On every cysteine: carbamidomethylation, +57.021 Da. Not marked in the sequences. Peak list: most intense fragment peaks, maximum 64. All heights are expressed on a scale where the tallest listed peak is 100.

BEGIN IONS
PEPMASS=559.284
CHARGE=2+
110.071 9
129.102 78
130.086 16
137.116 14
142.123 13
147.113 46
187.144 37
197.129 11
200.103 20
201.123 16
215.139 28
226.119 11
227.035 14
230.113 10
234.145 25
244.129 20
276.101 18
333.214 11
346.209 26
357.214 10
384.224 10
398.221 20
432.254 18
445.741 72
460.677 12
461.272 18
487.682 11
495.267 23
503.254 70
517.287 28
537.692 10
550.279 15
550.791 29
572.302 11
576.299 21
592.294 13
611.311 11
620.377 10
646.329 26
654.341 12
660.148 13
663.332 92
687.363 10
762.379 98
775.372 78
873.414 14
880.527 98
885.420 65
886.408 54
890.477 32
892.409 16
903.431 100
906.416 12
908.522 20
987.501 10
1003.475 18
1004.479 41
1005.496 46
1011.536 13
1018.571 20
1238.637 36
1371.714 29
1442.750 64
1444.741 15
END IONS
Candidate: LTQEETNFK(+8)
Confidence: near certain
Modifications: a heavy SILAC label on K9
Formula: C42[13C]6H76N10[15N]2O18
Share of listed intensity explained: 27%
Bonds covered: 5 of 8
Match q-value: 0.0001
Protein: Structural maintenance of chromosomes protein 4 (SMC4, Q9NTJ3)
Protein positions: 565-573
Organism: Homo sapiens
Residues whose order the peaks leave open: T6-K9
Fragment annotation: 517.287 = y4, 646.329 = y5, 775.372 = y6, 903.431 = y7, 1004.479 = y8, 215.139 = b2, 137.116 = y1-H2O, 885.420 = y7-H2O, 886.408 = y7-NH3, 197.129 = b2-H2O, 187.144 = a2, 550.279 = precursor-H2O 2+

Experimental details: organism=Homo sapiens. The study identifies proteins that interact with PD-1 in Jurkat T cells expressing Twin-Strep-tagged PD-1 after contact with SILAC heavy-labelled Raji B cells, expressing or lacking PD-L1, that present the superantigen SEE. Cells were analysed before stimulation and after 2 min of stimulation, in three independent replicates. Experimental condition: strain: Jurkat T cells with heavy-labelled Raji B cells; material: PD-1-OST affinity-purified complexes from cell lysate; extract: Strep-Tactin affinity purification. Protease: trypsin. Mass spectrometer used: Orbitrap Fusion Lumos. Charge deconvolution was applied to those fragments whose charge was readable.